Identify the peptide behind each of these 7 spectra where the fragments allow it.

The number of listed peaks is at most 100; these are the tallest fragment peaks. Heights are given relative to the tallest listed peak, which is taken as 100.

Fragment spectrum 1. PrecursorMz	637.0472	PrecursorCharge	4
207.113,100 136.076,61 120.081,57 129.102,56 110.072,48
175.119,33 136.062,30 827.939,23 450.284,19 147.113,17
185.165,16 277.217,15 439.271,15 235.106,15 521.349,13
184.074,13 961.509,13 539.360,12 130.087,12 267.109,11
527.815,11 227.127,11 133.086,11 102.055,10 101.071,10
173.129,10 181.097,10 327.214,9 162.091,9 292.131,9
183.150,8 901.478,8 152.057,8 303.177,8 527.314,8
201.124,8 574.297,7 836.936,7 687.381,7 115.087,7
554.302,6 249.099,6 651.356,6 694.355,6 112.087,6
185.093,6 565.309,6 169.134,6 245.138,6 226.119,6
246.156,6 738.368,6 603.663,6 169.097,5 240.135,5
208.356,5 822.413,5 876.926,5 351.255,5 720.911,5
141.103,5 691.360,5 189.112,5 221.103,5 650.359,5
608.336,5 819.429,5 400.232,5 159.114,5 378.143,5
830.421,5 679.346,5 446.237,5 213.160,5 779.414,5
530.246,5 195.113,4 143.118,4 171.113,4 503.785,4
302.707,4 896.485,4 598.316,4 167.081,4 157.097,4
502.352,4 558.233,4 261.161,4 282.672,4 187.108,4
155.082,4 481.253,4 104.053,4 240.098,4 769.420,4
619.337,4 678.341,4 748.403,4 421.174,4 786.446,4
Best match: SFYQEHPSVANRS[Phospho]PAEVDKFR with an M+1 precursor
Confidence: 35%
Alternatives: SFYQEHPS[Phospho]VANRSPAEVDKFR with an M+1 precursor [20%]
Positional isomers that this scan does not fully resolve.
Explained peaks (first sequence):
101.071	immonium Q
102.055	immonium E
110.072	immonium H
112.087	immonium R-NH3
120.081	immonium F
136.076	immonium Y
175.119	y1
207.113	a2
235.106	b2
421.174	int(YQE)
450.284	y3
481.253	y8²⁺
558.233	int(YQEH)
565.309	y4
779.414	y14-H3PO4²⁺
827.939	y15-H3PO4²⁺
876.926	y15²⁺
961.509	y8

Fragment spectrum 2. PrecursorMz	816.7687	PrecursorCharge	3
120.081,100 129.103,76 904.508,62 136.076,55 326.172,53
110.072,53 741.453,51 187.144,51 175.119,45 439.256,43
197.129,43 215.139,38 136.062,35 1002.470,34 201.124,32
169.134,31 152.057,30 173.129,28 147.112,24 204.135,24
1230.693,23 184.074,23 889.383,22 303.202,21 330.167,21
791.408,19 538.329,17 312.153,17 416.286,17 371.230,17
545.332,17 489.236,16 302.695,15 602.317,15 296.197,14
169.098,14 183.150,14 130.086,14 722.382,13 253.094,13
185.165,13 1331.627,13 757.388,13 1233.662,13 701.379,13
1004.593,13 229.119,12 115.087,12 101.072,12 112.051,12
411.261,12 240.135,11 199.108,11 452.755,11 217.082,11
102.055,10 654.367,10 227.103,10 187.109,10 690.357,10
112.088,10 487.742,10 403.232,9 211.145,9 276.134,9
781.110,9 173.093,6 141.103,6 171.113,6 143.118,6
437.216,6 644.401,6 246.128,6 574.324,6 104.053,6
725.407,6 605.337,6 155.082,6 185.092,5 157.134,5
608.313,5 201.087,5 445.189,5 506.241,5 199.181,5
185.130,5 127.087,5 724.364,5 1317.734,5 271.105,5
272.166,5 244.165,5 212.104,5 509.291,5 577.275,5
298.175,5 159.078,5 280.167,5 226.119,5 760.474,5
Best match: TLT[Phospho]AVHDAILTDLVYPVEIVGK with an M+1 precursor
Confidence: 80%
Alternatives: T[Phospho]LTAVHDAILTDLVYPVEIVGK with an M+1 precursor [15%]
Positional isomers that this scan does not fully resolve.
Explained peaks (first sequence):
102.055	immonium E
110.072	immonium H
129.103	y1-H2O
130.086	y1-NH3
136.076	immonium Y
147.112	y1
187.109	y2-NH3
187.144	a2
197.129	b2-H2O
204.135	y2
215.139	b2
298.175	b3-H3PO4
303.202	y3
326.172	int(PVE)
330.167	int(LTD)
371.230	y7²⁺
416.286	y4
437.216	int(HDAI)
439.256	int(PVEI)
445.189	b8²⁺
452.755	y8²⁺
489.236	int(YPVE)
509.291	b10-H3PO4²⁺
545.332	y5
605.337	b6-H3PO4
644.401	y6
741.453	y7
791.408	b8-H3PO4
889.383	b8
904.508	y8
1002.470	b9
1233.662	b12-H3PO4
1331.627	b12

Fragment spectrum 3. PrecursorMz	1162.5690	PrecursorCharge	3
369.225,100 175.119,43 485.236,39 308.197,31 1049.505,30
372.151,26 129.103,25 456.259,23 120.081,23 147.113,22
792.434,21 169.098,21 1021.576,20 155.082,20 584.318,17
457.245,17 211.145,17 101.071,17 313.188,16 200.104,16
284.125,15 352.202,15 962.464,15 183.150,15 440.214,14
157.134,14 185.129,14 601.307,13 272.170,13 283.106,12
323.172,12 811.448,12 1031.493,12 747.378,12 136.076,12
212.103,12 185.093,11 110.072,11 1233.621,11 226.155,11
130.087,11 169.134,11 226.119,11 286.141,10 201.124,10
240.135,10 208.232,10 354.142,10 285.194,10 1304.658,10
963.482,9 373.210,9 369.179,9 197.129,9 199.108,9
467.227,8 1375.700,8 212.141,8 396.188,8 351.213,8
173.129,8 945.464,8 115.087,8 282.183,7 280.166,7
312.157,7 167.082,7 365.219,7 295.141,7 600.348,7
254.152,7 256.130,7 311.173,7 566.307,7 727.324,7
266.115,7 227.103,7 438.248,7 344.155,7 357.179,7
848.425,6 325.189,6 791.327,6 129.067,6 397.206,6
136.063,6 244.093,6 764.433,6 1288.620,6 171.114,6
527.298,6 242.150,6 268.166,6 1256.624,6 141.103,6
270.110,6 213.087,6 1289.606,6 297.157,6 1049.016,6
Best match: GDAGALPPLPGAGS[Phospho]QSAGPGVSALAAALSNTYGASPPR with an M+2 precursor
Confidence: 35%
Alternatives: GDAGALPPLPGAGSQSAGPGVS[Phospho]ALAAALSNTYGASPPR with an M+2 precursor [30%]; GDAGALPPLPGAGSQS[Phospho]AGPGVSALAAALSNTYGASPPR with an M+2 precursor [25%]
Positional isomers that this scan does not fully resolve.
Explained peaks (first sequence):
101.071	immonium Q
136.076	immonium Y
175.119	y1
200.104	int(AGA)
212.103	int(GPG)
226.119	int(PGA)
242.150	int(GAL)
244.093	b3
254.152	int(PGV)
256.130	int(ASP)
268.166	int(LPG)
272.170	y2
282.183	int(ALP)
283.106	b4-H2O
308.197	int(LPP)
311.173	int(GPGV)
313.188	int(AGAL)
344.155	a5
351.213	y3-H2O
352.202	y3-NH3
354.142	b5-H2O
365.219	int(PLPG)
369.225	y3
372.151	b5
438.248	y4-H2O
456.259	y4
467.227	b6-H2O
485.236	b6
527.298	y5
566.307	y6-H2O
584.318	y6
747.378	y7
764.433	a9
792.434	b9
848.425	y8
962.464	y9
1031.493	y10-H2O
1049.505	y10
1233.621	y12
1289.606	y28-NH3²⁺
1304.658	y13
1375.700	y14

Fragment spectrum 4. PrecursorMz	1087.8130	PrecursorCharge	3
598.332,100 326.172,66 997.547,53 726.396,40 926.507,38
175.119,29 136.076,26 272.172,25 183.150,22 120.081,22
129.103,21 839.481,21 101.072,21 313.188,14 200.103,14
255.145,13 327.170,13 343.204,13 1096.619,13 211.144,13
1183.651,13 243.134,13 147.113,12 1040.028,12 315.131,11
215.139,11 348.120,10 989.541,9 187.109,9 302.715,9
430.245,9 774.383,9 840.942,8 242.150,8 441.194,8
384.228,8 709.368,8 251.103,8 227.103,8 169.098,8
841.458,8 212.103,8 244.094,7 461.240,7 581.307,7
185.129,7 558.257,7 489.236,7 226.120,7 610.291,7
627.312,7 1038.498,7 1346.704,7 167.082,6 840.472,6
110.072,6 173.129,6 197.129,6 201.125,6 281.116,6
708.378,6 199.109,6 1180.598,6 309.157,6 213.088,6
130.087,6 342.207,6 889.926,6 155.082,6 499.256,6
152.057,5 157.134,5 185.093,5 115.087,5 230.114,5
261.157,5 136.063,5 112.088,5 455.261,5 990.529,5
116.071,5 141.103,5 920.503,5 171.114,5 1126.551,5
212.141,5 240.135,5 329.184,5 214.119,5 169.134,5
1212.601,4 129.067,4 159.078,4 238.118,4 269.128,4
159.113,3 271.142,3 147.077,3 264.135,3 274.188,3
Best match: LAQADQFS[Phospho]DDSDTDPLDYSVASLQPASAPR with an M+1 precursor
Confidence: 35%
Alternatives: LAQADQFSDDS[Phospho]DTDPLDYSVASLQPASAPR with an M+1 precursor [30%]; LAQADQFSDDSDT[Phospho]DPLDYSVASLQPASAPR with an M+1 precursor [25%]; LAQADQFSDDSDTDPLDY[Phospho]SVASLQPASAPR with an M+1 precursor [5%]
Positional isomers that this scan does not fully resolve.
Explained peaks (first sequence):
101.072	immonium Q
112.088	immonium R-NH3
120.081	immonium F
136.076	immonium Y
141.103	int(PA-CO)
157.134	a2
159.078	int(AS)
159.113	int(SV-CO)
169.098	int(PA)
171.114	int(VA)
173.129	int(SL-CO)
175.119	y1
183.150	int(PL-CO)
185.093	int(DP-CO)
185.129	b2
187.109	int(SV)
200.103	int(AQ)
201.125	int(SL)
211.144	int(PL)
212.103	int(ASA-H2O)
213.088	int(DP)
226.120	int(QP)
230.114	int(ASA)
242.150	int(LQ)
244.094	int(DQ)
251.103	int(YS)
255.145	y2-NH3
271.142	int(AQA)
272.172	y2
313.188	b3
315.131	int(QAD)
326.172	int(DPL)
327.170	int(PASA)
329.184	int(SLQ)
343.204	y3
384.228	b4
430.245	y4
489.236	int(PLDY)
499.256	b5
581.307	y6-NH3
598.332	y6
610.291	b6-NH3
627.312	b6
708.378	y7-H2O
709.368	y7-NH3
726.396	y7
774.383	b7
839.481	y8
926.507	y9
997.547	y10
1096.619	y11
1183.651	y12
1346.704	y13

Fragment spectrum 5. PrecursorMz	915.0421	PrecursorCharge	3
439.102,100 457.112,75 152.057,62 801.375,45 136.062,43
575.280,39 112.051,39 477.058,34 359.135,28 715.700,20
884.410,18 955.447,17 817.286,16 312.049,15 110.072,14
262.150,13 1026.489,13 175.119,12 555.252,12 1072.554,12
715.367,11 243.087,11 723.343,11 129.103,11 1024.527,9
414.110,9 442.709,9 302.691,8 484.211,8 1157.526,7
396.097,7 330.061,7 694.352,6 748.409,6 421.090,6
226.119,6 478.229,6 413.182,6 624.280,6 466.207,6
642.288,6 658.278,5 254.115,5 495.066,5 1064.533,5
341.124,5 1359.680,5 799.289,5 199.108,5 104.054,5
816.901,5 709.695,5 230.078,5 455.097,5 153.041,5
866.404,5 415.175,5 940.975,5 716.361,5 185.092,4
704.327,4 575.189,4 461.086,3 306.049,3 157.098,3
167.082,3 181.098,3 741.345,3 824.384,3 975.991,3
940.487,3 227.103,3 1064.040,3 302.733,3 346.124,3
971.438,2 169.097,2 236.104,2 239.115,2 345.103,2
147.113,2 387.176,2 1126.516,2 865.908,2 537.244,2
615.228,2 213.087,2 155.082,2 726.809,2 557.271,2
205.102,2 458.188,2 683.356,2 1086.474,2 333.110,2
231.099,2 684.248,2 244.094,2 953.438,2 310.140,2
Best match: SSHTAASVTEDNDATMAAT[Phospho]PEPSESR with an M+1 precursor
Confidence: 90%
Alternatives: SSHTAASVTEDN[Deamidated]DATMAAT[Phospho]PEPSESR [5%]
The 1 Da shift has two readings: isotope or deamidation.
Explained peaks (first sequence):
104.054	immonium M
110.072	immonium H
175.119	y1
231.099	y4-NH3²⁺
262.150	y2
345.103	int(DND)
346.124	int(TED)
413.182	b4
442.709	y8-H3PO4²⁺
466.207	b5-H2O
478.229	y4
484.211	b5
537.244	b6-H2O
555.252	b6
557.271	y5-H2O
575.280	y5
624.280	b7-H2O
642.288	b7
658.278	b13²⁺
704.327	y6
723.343	b8-H2O
741.345	b8
801.375	y7
824.384	b9-H2O
884.410	y8-H3PO4
953.438	b10-H2O
955.447	y9-H3PO4
971.438	b10
1026.489	y10-H3PO4
1086.474	b11
1157.526	y11-H3PO4

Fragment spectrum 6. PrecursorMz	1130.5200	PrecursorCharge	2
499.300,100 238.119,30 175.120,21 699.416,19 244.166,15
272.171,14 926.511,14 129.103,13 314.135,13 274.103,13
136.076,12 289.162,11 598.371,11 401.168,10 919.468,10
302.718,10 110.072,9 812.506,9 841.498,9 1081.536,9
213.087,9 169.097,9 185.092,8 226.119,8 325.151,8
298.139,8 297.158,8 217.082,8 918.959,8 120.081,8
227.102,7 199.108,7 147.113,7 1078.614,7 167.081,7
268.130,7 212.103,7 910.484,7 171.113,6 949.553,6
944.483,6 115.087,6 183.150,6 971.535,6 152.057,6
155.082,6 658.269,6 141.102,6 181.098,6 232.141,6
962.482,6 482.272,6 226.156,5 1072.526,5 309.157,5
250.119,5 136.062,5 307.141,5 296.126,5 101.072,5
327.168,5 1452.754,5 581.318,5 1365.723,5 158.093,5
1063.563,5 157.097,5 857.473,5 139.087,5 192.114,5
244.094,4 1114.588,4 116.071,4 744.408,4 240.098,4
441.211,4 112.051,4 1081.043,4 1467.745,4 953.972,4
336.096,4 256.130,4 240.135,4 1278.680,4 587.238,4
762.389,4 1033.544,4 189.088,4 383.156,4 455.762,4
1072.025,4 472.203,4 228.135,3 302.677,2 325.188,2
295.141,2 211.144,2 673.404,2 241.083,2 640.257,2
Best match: S[Phospho]PASPTDASSNTNHLTVPIGGR with an M+1 precursor
Confidence: 85%
Alternatives: SPAS[Phospho]PTDASSNTNHLTVPIGGR with an M+1 precursor [10%]
Positional isomers that this scan does not fully resolve.
Explained peaks (first sequence):
110.072	immonium H
158.093	y1-NH3
167.081	b2-H3PO4
175.120	y1
228.135	int(IGG)
232.141	y2
238.119	b3-H3PO4
256.130	int(PAS)
274.103	int(DAS)
289.162	y3
296.126	int(PTD-H2O)
314.135	int(PTD)
325.151	b4-H3PO4
325.188	int(PIGG)
336.096	b3
401.168	int(SPTD)
472.203	int(PTDAS)
482.272	y5-NH3
499.300	y5
598.371	y6
699.416	y7
762.389	y15²⁺
812.506	y8
918.959	y18²⁺
919.468	y18²⁺ isotope
949.553	y9
953.972	y19-NH3²⁺
962.482	y19²⁺
1081.043	precursor-H3PO4²⁺
1081.536	precursor-H3PO4²⁺ isotope
1278.680	y12
1365.723	y13
1452.754	y14

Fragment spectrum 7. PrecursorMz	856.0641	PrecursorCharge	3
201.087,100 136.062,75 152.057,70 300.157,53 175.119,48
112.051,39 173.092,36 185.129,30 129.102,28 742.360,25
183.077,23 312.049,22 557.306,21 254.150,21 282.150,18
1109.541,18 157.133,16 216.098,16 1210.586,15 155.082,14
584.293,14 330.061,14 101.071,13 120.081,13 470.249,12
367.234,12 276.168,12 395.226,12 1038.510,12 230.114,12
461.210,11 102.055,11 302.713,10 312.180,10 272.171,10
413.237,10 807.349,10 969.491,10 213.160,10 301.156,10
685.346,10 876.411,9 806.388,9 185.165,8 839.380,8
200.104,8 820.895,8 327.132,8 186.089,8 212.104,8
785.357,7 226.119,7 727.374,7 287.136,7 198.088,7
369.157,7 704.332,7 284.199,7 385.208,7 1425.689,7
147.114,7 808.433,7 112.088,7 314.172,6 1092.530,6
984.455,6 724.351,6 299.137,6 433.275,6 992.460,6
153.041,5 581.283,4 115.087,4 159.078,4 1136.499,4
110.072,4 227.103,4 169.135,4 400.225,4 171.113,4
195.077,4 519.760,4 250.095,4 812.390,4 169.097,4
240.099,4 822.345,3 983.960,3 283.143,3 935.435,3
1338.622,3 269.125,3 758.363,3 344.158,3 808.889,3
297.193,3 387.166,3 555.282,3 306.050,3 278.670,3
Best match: EAVLANTQAGSSQTAS[Phospho]LNGTNGTHR with an M+1 precursor
Confidence: 99%
Explained peaks:
101.071	immonium Q
102.055	a1
110.072	immonium H
112.088	immonium R-NH3
157.133	int(LA-CO)
159.078	int(GT)
171.113	int(AV)
173.092	a2
175.119	y1
183.077	b2-H2O
185.129	int(LA)
185.165	int(VL-CO)
186.089	int(AN)
198.088	int(NT-H2O)
200.104	int(QA)
201.087	b2
212.104	int(TQ-H2O)
213.160	int(VL)
216.098	int(NT)
230.114	int(TQ)
269.125	int(ANT-H2O)
282.150	b3-H2O
284.199	int(AVL)
287.136	int(ANT)
300.157	b3
312.180	y2
344.158	int(NTQ)
387.166	int(NGTN)
395.226	b4-H2O
413.237	b4
470.249	y4
519.760	y10-H3PO4²⁺
555.282	y11-H3PO4²⁺
581.283	b6-NH3
584.293	y5
685.346	y6
724.351	y7-H2O
742.360	y7
785.357	y16-H3PO4²⁺
820.895	y17-H3PO4²⁺
839.380	y8-NH3
935.435	y19-H3PO4²⁺
969.491	y9
984.455	y19²⁺
992.460	y20-H3PO4²⁺
1038.510	y10-H3PO4
1109.541	y11-H3PO4
1136.499	y10
1210.586	y12-H3PO4
1425.689	y14-H3PO4

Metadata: Organism of origin: Neurospora crassa. Proteolytic enzyme: trypsin. Note that the instrument was Q Exactive.